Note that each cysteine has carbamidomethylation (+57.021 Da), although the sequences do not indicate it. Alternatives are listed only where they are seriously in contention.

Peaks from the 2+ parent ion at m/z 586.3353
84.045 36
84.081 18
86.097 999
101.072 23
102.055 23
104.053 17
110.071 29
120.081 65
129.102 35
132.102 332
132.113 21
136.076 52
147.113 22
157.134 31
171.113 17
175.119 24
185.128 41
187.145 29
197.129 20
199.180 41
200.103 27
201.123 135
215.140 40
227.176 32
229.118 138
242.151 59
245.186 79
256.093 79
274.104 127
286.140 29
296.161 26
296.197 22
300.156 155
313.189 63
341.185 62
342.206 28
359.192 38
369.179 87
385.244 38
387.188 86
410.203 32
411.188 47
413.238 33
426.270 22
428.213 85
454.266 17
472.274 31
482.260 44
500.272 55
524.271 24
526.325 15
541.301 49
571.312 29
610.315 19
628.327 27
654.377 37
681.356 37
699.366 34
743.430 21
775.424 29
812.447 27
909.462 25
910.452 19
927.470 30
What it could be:
1. GDTLLQALDLL, probability 0.99
Molecular formula: C52H90N12O18
Calculated mass: 1170.6496 Da
Error: +5.5 ppm
Intensity explained: 80%
Protein: Stalled ribosome sensor GCN1 (GCN1, Q92616)
Location: 456-466
Species: Homo sapiens
Cleavage: one end was not made by the enzyme
Ions assigned:
  132.102 y1
  245.186 y2
  274.104 b3
  387.188 b4
  500.272 b5
  628.327 b6
  699.366 b7
  812.447 b8
  227.176 y2-H2O
  342.206 y3-H2O
  526.325 y5-H2O
  654.377 y6-H2O
  256.093 b3-H2O
  369.179 b4-H2O
  482.260 b5-H2O
  610.315 b6-H2O
  681.356 b7-H2O
  909.462 b9-H2O
  910.452 b9-NH3
  359.192 a4
  472.274 a5
  157.134 internal-AL-CO
  185.128 internal-AL
  187.145 internal-TL-CO
  197.129 internal-TL-H2O
  200.103 internal-QA
  201.123 internal-LD-CO
  215.140 internal-TL
  229.118 internal-LD
  242.151 internal-LQ
  300.156 internal-ALD
  313.189 internal-LQA
  413.238 internal-ALDL
  426.270 internal-LLQA
  428.213 internal-QALD
  84.045 immonium Q-NH3
  86.097 immonium L/I
  101.072 immonium Q

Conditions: Taxonomy: Homo sapiens. The sample: material: cells; extract: anti-Flag immunoprecipitation. enzyme=trypsin. Spectra from Q Exactive HF, fragmentation method HCD.